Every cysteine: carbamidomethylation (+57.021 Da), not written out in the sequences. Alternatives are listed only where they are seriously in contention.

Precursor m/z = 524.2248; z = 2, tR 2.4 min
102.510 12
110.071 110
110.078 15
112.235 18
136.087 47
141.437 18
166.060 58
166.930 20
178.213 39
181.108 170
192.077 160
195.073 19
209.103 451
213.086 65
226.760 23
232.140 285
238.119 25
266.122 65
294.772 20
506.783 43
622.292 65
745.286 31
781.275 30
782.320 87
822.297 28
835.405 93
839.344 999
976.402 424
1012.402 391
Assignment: AHGCFQDGR
Assignment confidence: 99%
Alternative assignments: nothing close
Molecular formula: C42H62N16O14S
Theoretical neutral mass: 1046.4352 Da
Precursor error: -0.2 ppm
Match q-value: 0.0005
Observed mass: 1046.435 Da
Fragment assignments: 232.140 [y2], 238.119 [y4 2+], 622.292 [y5], 782.320 [y6], 839.344 [y7], 976.402 [y8], 209.103 [b2], 266.122 [b3], 181.108 [a2], 110.071 [immonium H]

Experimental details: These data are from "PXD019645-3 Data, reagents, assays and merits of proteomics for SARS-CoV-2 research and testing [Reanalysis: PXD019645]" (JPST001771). Sample conditions: material: cells. The protease here was trypsin. The instrument used was Orbitrap Fusion Lumos.